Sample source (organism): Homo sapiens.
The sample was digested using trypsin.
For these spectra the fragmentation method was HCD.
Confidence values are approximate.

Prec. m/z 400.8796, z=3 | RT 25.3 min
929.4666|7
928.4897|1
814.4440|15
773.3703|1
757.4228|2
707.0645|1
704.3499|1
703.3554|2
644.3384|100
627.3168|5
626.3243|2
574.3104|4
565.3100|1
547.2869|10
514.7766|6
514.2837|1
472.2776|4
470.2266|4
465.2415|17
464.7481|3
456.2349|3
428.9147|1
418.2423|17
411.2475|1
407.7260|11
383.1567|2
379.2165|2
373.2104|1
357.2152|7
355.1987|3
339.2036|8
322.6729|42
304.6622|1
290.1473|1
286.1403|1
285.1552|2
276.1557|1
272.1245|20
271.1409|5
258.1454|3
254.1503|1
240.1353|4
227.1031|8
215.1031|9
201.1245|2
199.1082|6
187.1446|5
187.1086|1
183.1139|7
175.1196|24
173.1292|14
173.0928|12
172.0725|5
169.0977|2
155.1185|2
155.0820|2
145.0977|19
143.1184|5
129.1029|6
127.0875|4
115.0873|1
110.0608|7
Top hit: ATVN(deam)GLPEKDR (99%)
Chemical formula: C50H85N15O19
Calculated mass: 1199.6146 Da
Precursor error: +2.0 ppm
Residues whose order the peaks leave open: A1-T2
Identified fragments:
175.1196 → y1
290.1473 → y2
418.2423 → y3
547.2869 → y4
644.3384 → y5
322.6729 → y5(2+)
757.4228 → y6
379.2165 → y6(2+)
814.4440 → y7
407.7260 → y7(2+)
929.4666 → y8
465.2415 → y8(2+)
514.7766 → y9(2+)
173.0928 → b2
626.3243 → y5-H2O
627.3168 → y5-NH3
456.2349 → y8-H2O(2+)
155.0820 → b2-H2O
254.1503 → b3-H2O
145.0977 → a2
173.1292 → internal TV-CO
183.1139 → internal TV-H2O
187.1086 → internal VN(deam)-CO
199.1082 → internal PE-CO
201.1245 → internal TV
215.1031 → internal VN(deam)
227.1031 → internal PE
240.1353 → internal EK-H2O
258.1454 → internal EK
272.1245 → internal VN(deam)G
286.1403 → internal N(deam)GL
355.1987 → internal PEK
470.2266 → internal PEKD